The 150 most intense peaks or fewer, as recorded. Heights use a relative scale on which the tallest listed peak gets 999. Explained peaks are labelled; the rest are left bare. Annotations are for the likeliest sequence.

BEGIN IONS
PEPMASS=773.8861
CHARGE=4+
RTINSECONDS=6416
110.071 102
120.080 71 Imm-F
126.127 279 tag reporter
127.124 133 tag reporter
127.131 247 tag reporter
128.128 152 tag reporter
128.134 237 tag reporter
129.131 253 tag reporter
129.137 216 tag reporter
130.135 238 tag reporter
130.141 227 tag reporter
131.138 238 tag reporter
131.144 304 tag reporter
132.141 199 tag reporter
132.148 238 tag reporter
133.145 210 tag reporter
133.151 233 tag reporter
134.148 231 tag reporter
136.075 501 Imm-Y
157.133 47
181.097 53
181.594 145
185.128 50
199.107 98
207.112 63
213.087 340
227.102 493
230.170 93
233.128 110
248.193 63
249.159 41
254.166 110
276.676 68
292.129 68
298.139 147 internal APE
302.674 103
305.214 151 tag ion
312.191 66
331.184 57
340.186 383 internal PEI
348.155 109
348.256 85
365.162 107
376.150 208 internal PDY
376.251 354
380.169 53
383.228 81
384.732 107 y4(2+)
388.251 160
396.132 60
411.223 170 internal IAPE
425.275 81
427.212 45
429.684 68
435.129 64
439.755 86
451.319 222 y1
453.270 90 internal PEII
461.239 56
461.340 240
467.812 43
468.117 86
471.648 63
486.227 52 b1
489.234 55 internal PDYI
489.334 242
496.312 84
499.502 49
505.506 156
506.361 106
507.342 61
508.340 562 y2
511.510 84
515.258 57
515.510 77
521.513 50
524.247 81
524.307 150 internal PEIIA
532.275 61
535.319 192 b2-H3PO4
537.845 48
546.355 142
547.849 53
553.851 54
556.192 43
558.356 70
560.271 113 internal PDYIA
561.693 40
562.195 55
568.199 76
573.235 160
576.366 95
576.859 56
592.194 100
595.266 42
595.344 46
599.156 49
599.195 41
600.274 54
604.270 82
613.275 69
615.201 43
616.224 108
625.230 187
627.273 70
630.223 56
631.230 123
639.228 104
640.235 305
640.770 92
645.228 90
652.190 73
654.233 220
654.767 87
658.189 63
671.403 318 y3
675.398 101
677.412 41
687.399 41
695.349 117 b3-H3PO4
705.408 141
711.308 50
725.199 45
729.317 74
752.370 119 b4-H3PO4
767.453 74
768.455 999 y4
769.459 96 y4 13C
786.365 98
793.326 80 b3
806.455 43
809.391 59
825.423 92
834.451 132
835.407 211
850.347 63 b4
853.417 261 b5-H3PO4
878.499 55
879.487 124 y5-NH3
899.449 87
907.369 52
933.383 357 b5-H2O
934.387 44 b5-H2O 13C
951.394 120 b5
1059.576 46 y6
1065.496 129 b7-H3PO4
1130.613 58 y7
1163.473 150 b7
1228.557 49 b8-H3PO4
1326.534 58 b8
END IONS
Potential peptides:
#1 (+304.21)-T(+79.97)FC(+57.02)GTPDYIAPEIIAYQPYGK(+304.21) | 99%
Modifications: a TMTpro tag on the N-terminus, phosphorylation on T1, carbamidomethylation on C3 and a TMTpro tag on K21
Chemical formula: C128[13C]14H213N26[15N]4O42PS
Precursor error: -3.6 ppm
Matched intensity: 51%
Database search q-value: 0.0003

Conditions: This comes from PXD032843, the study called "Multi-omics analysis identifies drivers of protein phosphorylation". Source species: Mus musculus. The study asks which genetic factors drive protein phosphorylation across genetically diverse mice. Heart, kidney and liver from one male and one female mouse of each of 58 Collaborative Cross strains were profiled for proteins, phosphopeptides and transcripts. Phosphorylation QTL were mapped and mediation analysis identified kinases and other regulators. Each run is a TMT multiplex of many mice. Sample details: strain: Collaborative Cross strains (mixed in multiplex); material: heart; treatment: fasted 6 hours; extract: Fe-NTA phosphopeptide enrichment; multiplexed samples: male and female mice of 58 Collaborative Cross strains plus pooled reference. Cleaved with trypsin. Peptide fragmentation: HCD.